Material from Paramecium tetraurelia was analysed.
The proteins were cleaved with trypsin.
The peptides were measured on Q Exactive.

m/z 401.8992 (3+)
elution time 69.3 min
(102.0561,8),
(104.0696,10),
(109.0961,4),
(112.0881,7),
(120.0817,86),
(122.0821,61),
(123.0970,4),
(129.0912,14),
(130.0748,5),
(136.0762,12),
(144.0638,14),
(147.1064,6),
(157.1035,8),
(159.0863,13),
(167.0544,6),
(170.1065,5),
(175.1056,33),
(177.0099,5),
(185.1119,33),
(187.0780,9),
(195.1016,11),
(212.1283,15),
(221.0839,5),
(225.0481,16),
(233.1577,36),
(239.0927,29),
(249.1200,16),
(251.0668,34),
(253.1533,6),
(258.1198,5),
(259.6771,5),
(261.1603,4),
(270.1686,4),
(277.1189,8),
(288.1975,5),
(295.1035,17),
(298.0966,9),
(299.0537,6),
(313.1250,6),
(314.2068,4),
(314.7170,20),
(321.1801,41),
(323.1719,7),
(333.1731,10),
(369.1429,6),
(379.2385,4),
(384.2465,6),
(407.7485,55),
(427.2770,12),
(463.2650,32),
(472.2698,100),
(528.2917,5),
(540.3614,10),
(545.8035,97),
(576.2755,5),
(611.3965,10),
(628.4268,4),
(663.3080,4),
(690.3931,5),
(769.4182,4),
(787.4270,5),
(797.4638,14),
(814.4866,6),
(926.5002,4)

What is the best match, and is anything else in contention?
LFEGEALIRR
Confidence: secure

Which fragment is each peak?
{"102.0561": "Imm-E", "112.0881": "Imm-R-NH3", "120.0817": "Imm-F", "261.1603": "b2", "277.1189": "internal FE", "314.7170": "y5(2+)", "379.2385": "y6(2+)", "407.7485": "y7(2+)", "427.2770": "y3-NH3", "463.2650": "y8-H2O(2+)", "472.2698": "y8(2+)", "540.3614": "y4-NH3", "545.8035": "y9(2+)", "611.3965": "y5-NH3", "628.4268": "y5", "797.4638": "y7-NH3", "814.4866": "y7", "926.5002": "y8-NH3"}

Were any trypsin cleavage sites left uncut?
The enzyme failed to cut after R9, giving a count of 1.

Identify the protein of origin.
Small ribosomal subunit protein uS4 (GSPATT00000232001, Q6BFU7), residues 70 to 79 (other genes whose proteins hold it: 1).

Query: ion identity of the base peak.
m/z 472.2698 corresponds to y8(2+), i.e. the last 8 residues (EGEALIRR), charge 2+.

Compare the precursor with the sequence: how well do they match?
The calculated m/z comes out at 401.8997, for an error of -1.1 ppm.